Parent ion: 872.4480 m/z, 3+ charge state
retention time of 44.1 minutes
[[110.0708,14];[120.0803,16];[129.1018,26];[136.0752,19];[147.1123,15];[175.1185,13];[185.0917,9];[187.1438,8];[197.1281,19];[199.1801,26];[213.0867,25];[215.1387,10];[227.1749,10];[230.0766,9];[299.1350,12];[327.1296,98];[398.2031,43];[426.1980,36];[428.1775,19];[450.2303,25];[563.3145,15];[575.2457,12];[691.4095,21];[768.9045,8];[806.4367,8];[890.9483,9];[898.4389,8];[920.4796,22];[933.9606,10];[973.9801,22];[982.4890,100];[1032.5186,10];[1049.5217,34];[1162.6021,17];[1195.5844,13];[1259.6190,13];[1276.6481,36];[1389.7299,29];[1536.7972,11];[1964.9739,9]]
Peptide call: ILPDNVPSNEFLNLENDKISTSR - firm
Mods: none; Chemical formula: C113H183N31O40; Calculated mass: 2614.3239 Da; Precursor error: -0.6 ppm; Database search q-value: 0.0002; From protein: Methionine--tRNA ligase (metG, A0A2M8TIC0); Location: 322-344; Species: Prevotella intermedia; Observed mass: 2614.322 Da; Stretches of unproven order: P3-V6, S8-E10, S20-S22
Matched peaks: 120.08 -> Imm-F; 175.12 -> y1; 185.09 -> int. PS; 197.13 -> int. VP; 199.18 -> a2; 213.09 -> int. PD; 227.17 -> b2; 230.08 -> int. DN; 299.14 -> int. PSN; 327.13 -> int. PDN; 398.20 -> int. NVPS; 426.20 -> int. PDNV; 428.18 -> int. PSNE; 450.23 -> y4; 563.31 -> y5; 575.25 -> int. PSNEF; 691.41 -> y6; 768.90 -> y13²⁺; 806.44 -> y7; 920.48 -> y8; 933.96 -> y16²⁺; 973.98 -> y17-NH3²⁺; 982.49 -> y17²⁺; 1049.52 -> y9; 1162.60 -> y10; 1259.62 -> y11-NH3; 1276.65 -> y11; 1389.73 -> y12; 1536.80 -> y13

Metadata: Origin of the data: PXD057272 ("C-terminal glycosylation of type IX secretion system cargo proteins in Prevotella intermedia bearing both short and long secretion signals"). Sample organism: Prevotella intermedia ATCC 25611 = DSM 20706. The sample: strain: ATCC 25611; medium: brain-heart infusion and tryptic soy broth with hemin, vitamin K and cysteine; time: 24 h growth. Peptides were generated by digestion with trypsin. Note that the instrument was Orbitrap Fusion Lumos.